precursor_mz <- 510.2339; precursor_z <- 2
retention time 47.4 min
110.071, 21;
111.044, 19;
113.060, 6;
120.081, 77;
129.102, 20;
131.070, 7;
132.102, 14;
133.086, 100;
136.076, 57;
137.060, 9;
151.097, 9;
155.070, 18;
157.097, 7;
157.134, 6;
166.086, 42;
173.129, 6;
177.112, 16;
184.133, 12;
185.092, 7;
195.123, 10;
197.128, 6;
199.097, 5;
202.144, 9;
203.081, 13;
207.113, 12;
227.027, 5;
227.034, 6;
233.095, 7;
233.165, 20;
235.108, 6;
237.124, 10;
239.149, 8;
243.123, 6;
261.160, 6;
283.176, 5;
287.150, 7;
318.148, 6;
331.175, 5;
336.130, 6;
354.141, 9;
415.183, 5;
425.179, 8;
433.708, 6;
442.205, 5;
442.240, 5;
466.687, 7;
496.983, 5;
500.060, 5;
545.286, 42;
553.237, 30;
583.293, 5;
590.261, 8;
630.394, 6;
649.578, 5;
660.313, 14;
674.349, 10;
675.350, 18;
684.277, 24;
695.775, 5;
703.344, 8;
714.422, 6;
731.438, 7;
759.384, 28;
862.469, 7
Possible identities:
* SEHAQMVAF: 0.99
Modifications: none
Monoisotopic mass: 1018.4542 Da
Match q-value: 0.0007
Measured neutral mass: 1018.453 Da
Fragment ions:
110.071, 21 [Imm-H];
111.044, 19 [unassigned];
113.060, 6 [unassigned];
120.081, 77 [Imm-F];
129.102, 20 [unassigned];
131.070, 7 [unassigned];
132.102, 14 [unassigned];
133.086, 100 [unassigned];
136.076, 57 [unassigned];
137.060, 9 [unassigned];
151.097, 9 [unassigned];
155.070, 18 [unassigned];
157.097, 7 [unassigned];
157.134, 6 [unassigned];
166.086, 42 [y1];
173.129, 6 [unassigned];
177.112, 16 [unassigned];
184.133, 12 [unassigned];
185.092, 7 [unassigned];
195.123, 10 [unassigned];
197.128, 6 [unassigned];
199.097, 5 [unassigned];
202.144, 9 [unassigned];
203.081, 13 [unassigned];
207.113, 12 [unassigned];
227.027, 5 [unassigned];
227.034, 6 [unassigned];
233.095, 7 [unassigned];
233.165, 20 [unassigned];
235.108, 6 [unassigned];
237.124, 10 [y2];
239.149, 8 [unassigned];
243.123, 6 [unassigned];
261.160, 6 [unassigned];
283.176, 5 [unassigned];
287.150, 7 [unassigned];
318.148, 6 [unassigned];
331.175, 5 [unassigned];
336.130, 6 [b3-H2O];
354.141, 9 [b3];
415.183, 5 [unassigned];
425.179, 8 [b4];
433.708, 6 [unassigned];
442.205, 5 [unassigned];
442.240, 5 [unassigned];
466.687, 7 [unassigned];
496.983, 5 [unassigned];
500.060, 5 [unassigned];
545.286, 42 [unassigned];
553.237, 30 [b5];
583.293, 5 [unassigned];
590.261, 8 [unassigned];
630.394, 6 [unassigned];
649.578, 5 [unassigned];
660.313, 14 [unassigned];
674.349, 10 [unassigned];
675.350, 18 [unassigned];
684.277, 24 [b6];
695.775, 5 [unassigned];
703.344, 8 [unassigned];
714.422, 6 [unassigned];
731.438, 7 [unassigned];
759.384, 28 [unassigned];
862.469, 7 [unassigned]

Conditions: organism=Homo sapiens. Sample details: material: lung tumor tissue; clinical group: non-small cell lung carcinoma; extract: MHC class I immunoprecipitation (W6/32), eluted peptides. Measurement was carried out with no protease digestion. Spectra from orbitrap.